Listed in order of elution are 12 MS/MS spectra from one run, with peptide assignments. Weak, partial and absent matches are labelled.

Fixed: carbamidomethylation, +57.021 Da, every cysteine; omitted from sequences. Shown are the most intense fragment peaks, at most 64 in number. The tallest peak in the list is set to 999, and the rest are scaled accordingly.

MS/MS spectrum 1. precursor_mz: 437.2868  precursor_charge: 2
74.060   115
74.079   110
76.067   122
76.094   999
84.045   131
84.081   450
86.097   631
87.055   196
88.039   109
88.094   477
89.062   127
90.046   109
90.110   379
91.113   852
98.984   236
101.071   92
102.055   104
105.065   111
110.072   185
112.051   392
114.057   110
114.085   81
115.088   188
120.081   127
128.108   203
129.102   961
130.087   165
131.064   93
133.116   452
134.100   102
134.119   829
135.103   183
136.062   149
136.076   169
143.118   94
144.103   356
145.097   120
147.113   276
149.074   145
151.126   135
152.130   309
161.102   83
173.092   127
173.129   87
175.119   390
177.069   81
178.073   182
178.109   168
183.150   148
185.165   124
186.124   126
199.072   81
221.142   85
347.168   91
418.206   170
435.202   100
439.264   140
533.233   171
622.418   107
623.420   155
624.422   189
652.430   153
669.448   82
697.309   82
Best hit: unknown

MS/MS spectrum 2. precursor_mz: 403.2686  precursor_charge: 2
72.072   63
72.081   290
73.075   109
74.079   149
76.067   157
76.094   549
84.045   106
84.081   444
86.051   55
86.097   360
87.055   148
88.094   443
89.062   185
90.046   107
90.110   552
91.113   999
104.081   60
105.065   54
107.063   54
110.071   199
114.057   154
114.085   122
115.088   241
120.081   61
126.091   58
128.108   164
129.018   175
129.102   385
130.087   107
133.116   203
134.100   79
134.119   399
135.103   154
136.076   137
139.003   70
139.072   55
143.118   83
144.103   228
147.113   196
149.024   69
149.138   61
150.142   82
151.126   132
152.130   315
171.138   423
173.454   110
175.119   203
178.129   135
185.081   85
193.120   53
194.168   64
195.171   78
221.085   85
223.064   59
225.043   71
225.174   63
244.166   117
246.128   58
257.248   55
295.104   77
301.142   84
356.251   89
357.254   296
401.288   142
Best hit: no reliable match

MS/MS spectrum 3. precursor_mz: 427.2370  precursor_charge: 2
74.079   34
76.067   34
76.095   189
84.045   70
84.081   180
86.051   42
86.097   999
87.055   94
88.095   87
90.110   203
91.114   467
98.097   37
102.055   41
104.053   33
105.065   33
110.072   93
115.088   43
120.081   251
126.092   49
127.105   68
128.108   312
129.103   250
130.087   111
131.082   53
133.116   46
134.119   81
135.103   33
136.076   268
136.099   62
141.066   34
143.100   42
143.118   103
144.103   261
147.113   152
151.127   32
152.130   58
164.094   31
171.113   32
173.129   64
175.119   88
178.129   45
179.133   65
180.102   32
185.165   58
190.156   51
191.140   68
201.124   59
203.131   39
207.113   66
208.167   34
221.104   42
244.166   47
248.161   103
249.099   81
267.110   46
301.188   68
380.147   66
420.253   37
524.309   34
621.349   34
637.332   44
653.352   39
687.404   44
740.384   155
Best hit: ISEYITK
Estimated confidence: 80%
Marked peaks:
| m/z | ion |
|---|---|
| 147.113 | y1 |
| 248.161 | y2 |
| 524.309 | y4 |
| 653.352 | y5 |
| 740.384 | y6 |
| 201.124 | b2 |
| 129.103 | y1-H2O |
| 130.087 | y1-NH3 |
| 173.129 | a2 |
| 380.147 | internal-SEY |
| 84.045 | imm. E-H2O |
| 84.081 | imm. K-NH3 |
| 86.097 | imm. L/I |
| 102.055 | imm. E |
| 136.076 | imm. Y |

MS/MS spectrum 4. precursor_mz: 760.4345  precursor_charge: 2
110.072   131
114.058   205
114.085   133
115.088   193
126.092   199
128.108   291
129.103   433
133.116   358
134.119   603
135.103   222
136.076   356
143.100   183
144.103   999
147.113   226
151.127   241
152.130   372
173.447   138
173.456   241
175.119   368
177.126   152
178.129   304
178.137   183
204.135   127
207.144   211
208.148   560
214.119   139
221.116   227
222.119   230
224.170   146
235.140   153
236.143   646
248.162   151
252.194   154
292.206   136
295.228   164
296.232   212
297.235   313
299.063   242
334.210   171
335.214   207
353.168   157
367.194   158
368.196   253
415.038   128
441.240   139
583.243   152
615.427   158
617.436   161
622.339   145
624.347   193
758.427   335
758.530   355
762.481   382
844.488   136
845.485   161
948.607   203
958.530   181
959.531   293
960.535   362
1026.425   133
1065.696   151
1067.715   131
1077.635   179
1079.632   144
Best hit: not identified

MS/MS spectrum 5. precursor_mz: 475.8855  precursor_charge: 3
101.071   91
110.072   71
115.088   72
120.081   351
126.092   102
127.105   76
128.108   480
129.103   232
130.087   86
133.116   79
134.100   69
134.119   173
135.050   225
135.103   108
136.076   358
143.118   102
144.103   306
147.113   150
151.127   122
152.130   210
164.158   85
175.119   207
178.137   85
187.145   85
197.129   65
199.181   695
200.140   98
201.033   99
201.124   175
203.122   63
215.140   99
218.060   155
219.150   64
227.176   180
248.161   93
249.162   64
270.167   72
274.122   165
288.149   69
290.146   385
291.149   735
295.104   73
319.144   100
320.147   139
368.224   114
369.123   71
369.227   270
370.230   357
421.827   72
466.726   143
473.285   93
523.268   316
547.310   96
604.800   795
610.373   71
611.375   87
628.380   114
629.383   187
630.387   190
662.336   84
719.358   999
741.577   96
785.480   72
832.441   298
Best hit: GCYLELDREDR
Estimated confidence: 90%
Modified residues: only the fixed ones
Share of listed intensity explained: 20%
Stretches of unproven order: G1-C2, E5-D7, R8-E9
Marked peaks:
| m/z | ion |
|---|---|
| 175.119 | y1 |
| 290.146 | y2 |
| 288.149 | y4 2+ |
| 466.726 | y7 2+ |
| 523.268 | y8 2+ |
| 604.800 | y9 2+ |
| 218.060 | b2 |
| 136.076 | imm. Y |

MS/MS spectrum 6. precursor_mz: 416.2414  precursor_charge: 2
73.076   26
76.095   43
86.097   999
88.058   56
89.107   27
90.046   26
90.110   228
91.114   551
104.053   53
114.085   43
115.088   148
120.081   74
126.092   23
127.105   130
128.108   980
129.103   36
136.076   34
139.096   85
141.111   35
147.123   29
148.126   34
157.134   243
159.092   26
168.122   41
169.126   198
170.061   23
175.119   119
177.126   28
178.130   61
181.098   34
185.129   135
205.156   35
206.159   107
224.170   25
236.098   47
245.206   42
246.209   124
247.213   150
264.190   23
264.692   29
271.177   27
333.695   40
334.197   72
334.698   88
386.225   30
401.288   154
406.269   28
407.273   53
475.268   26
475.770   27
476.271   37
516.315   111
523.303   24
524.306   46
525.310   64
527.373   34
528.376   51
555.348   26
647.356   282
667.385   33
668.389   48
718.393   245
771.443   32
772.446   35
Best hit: IAMDLLR
Estimated confidence: 80%
Marked peaks:
| m/z | ion |
|---|---|
| 175.119 | y1 |
| 401.288 | y3 |
| 516.315 | y4 |
| 647.356 | y5 |
| 718.393 | y6 |
| 185.129 | b2 |
| 271.177 | y2-NH3 |
| 157.134 | a2 |
| 86.097 | imm. L/I |
| 104.053 | imm. M |

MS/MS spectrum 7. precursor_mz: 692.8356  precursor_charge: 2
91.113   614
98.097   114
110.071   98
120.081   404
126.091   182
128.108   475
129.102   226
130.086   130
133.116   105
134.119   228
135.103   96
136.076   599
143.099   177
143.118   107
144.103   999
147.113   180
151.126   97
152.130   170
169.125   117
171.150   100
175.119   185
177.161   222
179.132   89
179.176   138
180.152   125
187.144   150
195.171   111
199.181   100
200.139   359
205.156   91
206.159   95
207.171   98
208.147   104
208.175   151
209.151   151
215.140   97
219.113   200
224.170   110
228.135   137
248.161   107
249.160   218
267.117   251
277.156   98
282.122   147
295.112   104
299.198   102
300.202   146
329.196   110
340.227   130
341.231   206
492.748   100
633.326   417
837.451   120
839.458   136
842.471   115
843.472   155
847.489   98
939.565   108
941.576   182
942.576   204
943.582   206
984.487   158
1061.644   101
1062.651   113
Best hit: no peptide assigned

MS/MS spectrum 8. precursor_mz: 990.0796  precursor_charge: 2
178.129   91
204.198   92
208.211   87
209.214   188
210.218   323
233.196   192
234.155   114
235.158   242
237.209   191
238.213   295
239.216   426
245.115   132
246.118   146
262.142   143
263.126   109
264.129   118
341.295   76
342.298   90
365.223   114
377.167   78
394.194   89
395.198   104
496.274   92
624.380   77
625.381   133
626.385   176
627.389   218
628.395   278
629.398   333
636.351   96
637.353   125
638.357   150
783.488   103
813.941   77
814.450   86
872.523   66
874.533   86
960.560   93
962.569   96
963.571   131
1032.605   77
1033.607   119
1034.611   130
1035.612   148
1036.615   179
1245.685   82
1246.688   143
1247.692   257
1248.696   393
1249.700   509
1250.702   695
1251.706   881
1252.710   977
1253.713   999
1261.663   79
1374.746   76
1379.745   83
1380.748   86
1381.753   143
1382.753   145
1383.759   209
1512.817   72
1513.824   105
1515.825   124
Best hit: unknown

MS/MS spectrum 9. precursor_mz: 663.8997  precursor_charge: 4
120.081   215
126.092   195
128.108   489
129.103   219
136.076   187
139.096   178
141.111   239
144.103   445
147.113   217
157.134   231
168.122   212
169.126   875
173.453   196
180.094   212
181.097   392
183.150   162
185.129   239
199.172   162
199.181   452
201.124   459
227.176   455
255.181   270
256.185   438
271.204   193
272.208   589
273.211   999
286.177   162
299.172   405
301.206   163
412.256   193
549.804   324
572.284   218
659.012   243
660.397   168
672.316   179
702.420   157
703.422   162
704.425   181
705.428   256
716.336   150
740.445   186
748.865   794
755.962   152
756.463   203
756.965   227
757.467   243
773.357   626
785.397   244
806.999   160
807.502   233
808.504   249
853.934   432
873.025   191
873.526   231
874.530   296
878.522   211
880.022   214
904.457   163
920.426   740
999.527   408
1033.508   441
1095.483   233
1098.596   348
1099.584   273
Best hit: unidentified

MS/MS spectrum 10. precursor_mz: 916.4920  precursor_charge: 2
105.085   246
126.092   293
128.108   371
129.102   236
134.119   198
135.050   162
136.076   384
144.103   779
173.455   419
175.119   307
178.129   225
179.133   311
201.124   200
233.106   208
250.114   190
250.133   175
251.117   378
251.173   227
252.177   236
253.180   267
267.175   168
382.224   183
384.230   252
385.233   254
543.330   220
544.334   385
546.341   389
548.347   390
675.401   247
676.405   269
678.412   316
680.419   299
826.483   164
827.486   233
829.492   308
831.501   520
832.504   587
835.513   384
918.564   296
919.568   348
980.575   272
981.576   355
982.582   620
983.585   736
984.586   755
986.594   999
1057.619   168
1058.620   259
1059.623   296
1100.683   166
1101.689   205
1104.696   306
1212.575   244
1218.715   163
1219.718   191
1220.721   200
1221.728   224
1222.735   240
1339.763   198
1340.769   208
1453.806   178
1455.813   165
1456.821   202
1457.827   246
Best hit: unidentified

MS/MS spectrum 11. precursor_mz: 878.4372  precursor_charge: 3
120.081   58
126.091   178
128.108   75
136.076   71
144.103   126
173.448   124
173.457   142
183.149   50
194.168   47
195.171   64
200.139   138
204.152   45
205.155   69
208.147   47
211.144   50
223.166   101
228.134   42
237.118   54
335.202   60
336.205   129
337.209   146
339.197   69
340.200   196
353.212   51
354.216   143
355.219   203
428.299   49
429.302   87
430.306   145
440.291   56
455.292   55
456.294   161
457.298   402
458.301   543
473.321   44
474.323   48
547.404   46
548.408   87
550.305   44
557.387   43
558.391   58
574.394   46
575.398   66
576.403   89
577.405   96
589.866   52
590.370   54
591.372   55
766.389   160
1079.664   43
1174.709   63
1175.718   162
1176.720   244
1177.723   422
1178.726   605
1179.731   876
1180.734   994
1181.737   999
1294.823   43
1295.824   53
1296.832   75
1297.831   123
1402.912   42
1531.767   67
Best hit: no reliable match

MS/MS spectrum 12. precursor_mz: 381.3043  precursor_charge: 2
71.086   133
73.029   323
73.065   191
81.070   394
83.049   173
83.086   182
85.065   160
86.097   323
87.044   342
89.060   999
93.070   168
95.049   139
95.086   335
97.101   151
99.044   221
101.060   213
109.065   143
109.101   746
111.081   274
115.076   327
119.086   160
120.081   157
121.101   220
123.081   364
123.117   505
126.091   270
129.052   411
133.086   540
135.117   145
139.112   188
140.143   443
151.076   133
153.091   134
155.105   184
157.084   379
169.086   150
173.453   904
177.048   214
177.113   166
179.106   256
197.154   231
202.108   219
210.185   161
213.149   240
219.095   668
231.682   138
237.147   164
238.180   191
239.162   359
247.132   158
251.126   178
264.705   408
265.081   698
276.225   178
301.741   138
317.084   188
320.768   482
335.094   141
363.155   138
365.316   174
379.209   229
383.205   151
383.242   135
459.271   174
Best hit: unknown

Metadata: Conditions of this sample: organism: mouse cecal microbiota; treatment: 100% U-13C glucose labelling; medium: deoxygenated M9 medium with 0.3 g/L sodium thioglycolate; setting: anaerobic incubation. Proteins were subjected to digestion with trypsin. The spectra come from Orbitrap Fusion Lumos, and fragmentation was by HCD.